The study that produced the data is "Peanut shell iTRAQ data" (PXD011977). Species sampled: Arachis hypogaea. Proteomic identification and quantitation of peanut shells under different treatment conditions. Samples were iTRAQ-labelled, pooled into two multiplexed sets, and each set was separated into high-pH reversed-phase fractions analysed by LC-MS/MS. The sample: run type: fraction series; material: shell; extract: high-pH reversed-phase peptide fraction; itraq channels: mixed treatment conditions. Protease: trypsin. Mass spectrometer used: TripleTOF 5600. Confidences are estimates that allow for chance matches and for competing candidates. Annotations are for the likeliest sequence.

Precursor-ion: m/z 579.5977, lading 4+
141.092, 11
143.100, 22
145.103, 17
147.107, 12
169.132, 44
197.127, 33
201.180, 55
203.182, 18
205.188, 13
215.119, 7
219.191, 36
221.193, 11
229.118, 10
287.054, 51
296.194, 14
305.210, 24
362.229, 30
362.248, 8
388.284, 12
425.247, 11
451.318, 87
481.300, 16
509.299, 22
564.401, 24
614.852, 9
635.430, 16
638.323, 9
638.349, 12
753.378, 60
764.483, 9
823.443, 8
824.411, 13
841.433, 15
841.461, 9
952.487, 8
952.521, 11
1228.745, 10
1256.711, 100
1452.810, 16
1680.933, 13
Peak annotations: 1256.711 -> b(6), 451.318 -> y(1), 753.378 -> b(4), 169.132 -> int. PV-28, 197.127 -> int. PV, 362.229 -> b(1), 305.210 -> tag ion, 564.401 -> y(2), 509.299 -> b(2), 481.300 -> a(2), 635.430 -> y(3), 1452.810 -> b(8), 296.194 -> int. PVV, 824.411 -> b(5), 1680.933 -> b(10), 638.349 -> b(3), 229.118 -> int. VE, 764.483 -> y(4)
Putative peptide: [+304.2054]-GFEDAK[+304.2054]PVVEALK[+304.2054] 0.99
Modifications: an iTRAQ 8-plex tag on the N-terminus, an iTRAQ 8-plex tag on K6 and an iTRAQ 8-plex tag on K13
Chemical formula: C85[13C]21H175N24[15N]3O29
Mass error: -2.1 ppm
Explained intensity: 60%
Bonds covered: 11 of 12
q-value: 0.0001
Precursor neutral mass: 2314.362 Da
Order taken from the database: P7-V8